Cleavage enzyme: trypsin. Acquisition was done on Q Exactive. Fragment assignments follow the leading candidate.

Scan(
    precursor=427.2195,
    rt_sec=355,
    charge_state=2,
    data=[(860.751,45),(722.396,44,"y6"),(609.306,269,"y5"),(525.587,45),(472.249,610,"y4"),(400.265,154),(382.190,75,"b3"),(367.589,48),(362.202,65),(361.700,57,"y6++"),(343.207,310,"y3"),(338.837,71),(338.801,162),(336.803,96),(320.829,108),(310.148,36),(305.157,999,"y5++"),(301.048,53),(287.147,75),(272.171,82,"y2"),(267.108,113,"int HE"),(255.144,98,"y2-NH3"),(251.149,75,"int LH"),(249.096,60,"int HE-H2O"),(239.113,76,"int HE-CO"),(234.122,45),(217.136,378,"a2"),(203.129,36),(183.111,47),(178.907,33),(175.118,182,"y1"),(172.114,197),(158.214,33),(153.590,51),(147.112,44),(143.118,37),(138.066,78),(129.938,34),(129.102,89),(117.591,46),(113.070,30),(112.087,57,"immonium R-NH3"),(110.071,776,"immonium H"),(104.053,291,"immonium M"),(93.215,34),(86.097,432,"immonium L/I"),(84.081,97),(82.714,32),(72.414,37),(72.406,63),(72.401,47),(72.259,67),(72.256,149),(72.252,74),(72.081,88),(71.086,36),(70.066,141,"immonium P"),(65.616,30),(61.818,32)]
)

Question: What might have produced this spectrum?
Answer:
1) MLHEAPR - high, 99%

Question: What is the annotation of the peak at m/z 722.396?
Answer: m/z 722.396 is identified as y6, representing the last 6 residues (LHEAPR), charge 1+.

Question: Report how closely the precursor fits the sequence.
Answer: Since the calculated m/z is 427.2211, the error works out to -3.7 ppm.

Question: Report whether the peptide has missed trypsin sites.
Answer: The peptide contains none.

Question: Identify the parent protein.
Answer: Pyruvate:ferredoxin oxidoreductase alpha subunit (porA, A0A0K2G8Q9), residues 24 to 30.